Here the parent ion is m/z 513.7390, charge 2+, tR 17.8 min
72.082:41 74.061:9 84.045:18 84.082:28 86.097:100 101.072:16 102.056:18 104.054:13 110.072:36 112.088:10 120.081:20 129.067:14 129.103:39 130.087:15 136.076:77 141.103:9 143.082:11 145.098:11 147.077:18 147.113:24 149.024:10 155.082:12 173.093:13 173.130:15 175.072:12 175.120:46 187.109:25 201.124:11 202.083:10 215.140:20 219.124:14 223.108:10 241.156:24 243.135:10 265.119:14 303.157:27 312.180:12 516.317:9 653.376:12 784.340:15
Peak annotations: 147.113 (y1+ +K); 784.340 (y6+); 243.135 (b2+ +LE); 129.103 (y1-H2O+); 130.087 (y1-NH3+); 215.140 (a2+); 74.061 (imm T); 84.045 (imm E-H2O); 84.082 (imm K-NH3); 86.097 (imm L/I); 102.056 (imm E); 136.076 (imm Y)
Best candidate: LETYDEEK [favoured]
Observed mass: 1025.463 Da

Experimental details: Taxon: Homo sapiens. Recorded for this sample: strain: U2OS Flp-In/T-REx; material: cells, chromatin-enriched fraction; treatment: UV-C irradiation; dose: 20 J/m2; time: 1 h after UV; medium: DMEM with 10% fetal bovine serum. Proteolytic enzyme: trypsin. How were the spectra acquired? On Q Exactive, using HCD.